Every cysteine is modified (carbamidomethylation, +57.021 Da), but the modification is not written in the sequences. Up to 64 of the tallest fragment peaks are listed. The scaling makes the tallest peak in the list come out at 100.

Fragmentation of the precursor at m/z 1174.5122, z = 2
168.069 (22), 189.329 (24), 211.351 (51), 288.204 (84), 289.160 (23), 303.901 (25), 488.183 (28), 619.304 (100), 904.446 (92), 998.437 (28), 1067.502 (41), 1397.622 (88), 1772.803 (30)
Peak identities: 288.20 is y2, 619.30 is y5, 904.45 is y8, 1067.50 is y9, 1397.62 is y12, 1772.80 is y15, 488.18 is b5-NH3
Candidates, best first:
- GDFANANNFDNTYGQ(+0.98)VSEDLR | 85%
Formula: C99H142N28O39
Calculated mass: 2346.9989 Da
Error: +4.7 ppm
Share of listed intensity explained: 73%
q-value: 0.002
Source protein: Fibrinogen alpha chain (Fga, E9PV24)
Location: 116-136
Measured neutral mass: 2347.010 Da
Order not fixed by the main ion series: G1-A6, N7-F9, D10-T12, G14-V16, S17-D19, L20-R21

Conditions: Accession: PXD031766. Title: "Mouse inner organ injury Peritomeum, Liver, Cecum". Species: Mus musculus. NHS-EZ-LINK biotin-labeled matrix pulled down with streptavidin; FASP digestion with Lys-C and trypsin; nano-LC C18 (HSS T3, 105 min gradient) on Q Exactive HF, data-dependent top 10, label-free quantification. Sample conditions: strain: C57BL/6J; genotype: wild type; material: peritoneum; site: distant wound; treatment: surface matrix labeling with NHS-biotin and distant injury; time: 24 hours post injury; extract: streptavidin pulldown of biotin-labeled matrix. The proteins had been digested by trypsin. Spectra were recorded on Q Exactive HF using HCD fragmentation.